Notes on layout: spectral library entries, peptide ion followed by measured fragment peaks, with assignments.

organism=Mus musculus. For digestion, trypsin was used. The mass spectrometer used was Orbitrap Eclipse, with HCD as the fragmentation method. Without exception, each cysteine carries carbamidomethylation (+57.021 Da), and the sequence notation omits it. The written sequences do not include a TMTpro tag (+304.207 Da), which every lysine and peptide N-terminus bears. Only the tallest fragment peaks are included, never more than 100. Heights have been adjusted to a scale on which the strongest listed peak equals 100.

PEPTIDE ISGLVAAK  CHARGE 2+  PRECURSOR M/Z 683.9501
173.150 3
176.160 2
179.170 3
181.597 3
181.604 6
230.170 26
232.177 9
233.180 18
248.194 2
251.204 2
258.145 6 int(SGL)
291.181 2
304.231 4
305.215 46 whole tag
357.214 3 int(SGLV)
361.221 2
364.232 2
388.288 9
390.304 45 a1
400.256 2
417.296 2
418.299 88 b1
428.251 5
432.258 2
433.258 3
435.268 2
439.276 2
451.320 65 y1
477.336 3 a2
499.289 2
505.331 29 b2
515.299 2
521.352 2
522.358 62 y2
532.325 2
534.358 2 a3
537.347 2
538.345 3
544.343 4 b3-H2O
562.353 42 b3
592.393 3
593.395 85 y3
613.370 2
645.396 3
647.442 35 a4
674.946 6 prec-H2O++
675.437 100 b4
692.464 46 y4
701.434 2
717.428 2
720.438 3
746.511 14 a5
756.495 1 b5-H2O
773.508 1
774.464 2
774.506 97 b5
788.467 3
789.465 5
791.476 2
792.475 3
794.485 3
805.548 10 y5
817.547 4 a6
827.531 2 b6-H2O
845.542 73 b6
862.569 24 y6
888.584 3 a7
902.549 3
916.580 42 b7
931.591 4 y7-H2O
933.607 2
934.591 7
949.601 68 y7
973.582 2
974.581 2
982.611 2
983.611 2
1046.621 2
1058.656 2
1062.686 15
1116.704 2
1119.710 2
1134.720 11
1137.730 15
1176.733 2
1181.751 2
1187.749 4
1188.743 5
1191.754 4
1193.765 3
1194.756 5
1205.757 70
1205.863 2
1206.756 97
1208.767 40
1209.767 61
1211.777 68
1212.774 70
1234.752 2
1236.766 1
Reliability: confident